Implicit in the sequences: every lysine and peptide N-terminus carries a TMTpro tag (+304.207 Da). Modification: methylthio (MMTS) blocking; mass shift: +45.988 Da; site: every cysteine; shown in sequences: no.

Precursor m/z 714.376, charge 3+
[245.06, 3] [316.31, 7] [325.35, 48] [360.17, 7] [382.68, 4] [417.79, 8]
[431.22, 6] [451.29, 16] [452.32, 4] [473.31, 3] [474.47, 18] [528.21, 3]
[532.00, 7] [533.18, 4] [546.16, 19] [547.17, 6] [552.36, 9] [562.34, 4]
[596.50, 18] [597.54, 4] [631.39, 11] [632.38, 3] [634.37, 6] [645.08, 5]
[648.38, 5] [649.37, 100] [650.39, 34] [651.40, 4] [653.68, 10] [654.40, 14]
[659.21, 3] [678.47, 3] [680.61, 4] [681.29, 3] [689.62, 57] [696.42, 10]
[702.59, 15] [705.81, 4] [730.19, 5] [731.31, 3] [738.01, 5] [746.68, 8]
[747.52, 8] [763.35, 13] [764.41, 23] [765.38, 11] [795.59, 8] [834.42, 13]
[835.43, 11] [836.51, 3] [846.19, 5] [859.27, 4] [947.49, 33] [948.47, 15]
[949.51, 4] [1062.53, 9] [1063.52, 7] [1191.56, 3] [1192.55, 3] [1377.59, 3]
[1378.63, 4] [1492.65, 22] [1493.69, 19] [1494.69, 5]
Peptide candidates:
- DLTEALDEDADPTK, 0.99
PTMs: only the fixed ones
Molecular formula: C79[13C]14H151N17[15N]4O35
Theoretical neutral mass: 2140.1033 Da
Share of listed intensity explained: 74%
Bond coverage: 11 of 13
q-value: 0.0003
From protein: Bromodomain adjacent to zinc finger domain protein 1A (BAZ1A, Q9NRL2)
Protein's organism: Homo sapiens
Observed mass: 2140.106 Da
Matched peaks:
[245.06, 3][none] [316.31, 7][none] [325.35, 48][y3++] [360.17, 7][none] [382.68, 4][none] [417.79, 8][none]
[431.22, 6][none] [451.29, 16][y1] [452.32, 4][y1 isotope] [473.31, 3][none] [474.47, 18][b6++] [528.21, 3][none]
[532.00, 7][none] [533.18, 4][none] [546.16, 19][none] [547.17, 6][none] [552.36, 9][y2] [562.34, 4][none]
[596.50, 18][b8++] [597.54, 4][none] [631.39, 11][y3-H2O] [632.38, 3][none] [634.37, 6][b3] [645.08, 5][none]
[648.38, 5][none] [649.37, 100][y3] [650.39, 34][y3 isotope] [651.40, 4][none] [653.68, 10][b9++] [654.40, 14][y9++]
[659.21, 3][none] [678.47, 3][none] [680.61, 4][none] [681.29, 3][none] [689.62, 57][b10++ or y10++] [696.42, 10][none]
[702.59, 15][none] [705.81, 4][none] [730.19, 5][none] [731.31, 3][none] [738.01, 5][none] [746.68, 8][none]
[747.52, 8][none] [763.35, 13][b4] [764.41, 23][y4] [765.38, 11][y4 isotope] [795.59, 8][b12++] [834.42, 13][b5]
[835.43, 11][y5] [836.51, 3][y5 isotope] [846.19, 5][none] [859.27, 4][none] [947.49, 33][b6] [948.47, 15][b6 isotope]
[949.51, 4][none] [1062.53, 9][b7] [1063.52, 7][b7 isotope] [1191.56, 3][b8] [1192.55, 3][none] [1377.59, 3][b10]
[1378.63, 4][y10] [1492.65, 22][b11] [1493.69, 19][b11 isotope] [1494.69, 5][none]

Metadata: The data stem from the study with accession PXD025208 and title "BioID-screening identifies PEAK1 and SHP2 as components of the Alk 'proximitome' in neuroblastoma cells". The origin of the sample is Homo sapiens. Recorded for this sample: strain: neuroblastoma cell line expressing inducible ALK-BirA*; material: cells; extract: streptavidin pull-down of biotinylated proteins. For digestion, trypsin was used. Spectra from Orbitrap Fusion Lumos, fragmentation method CID. MS2 resolution: low (0.5 m/z tolerance).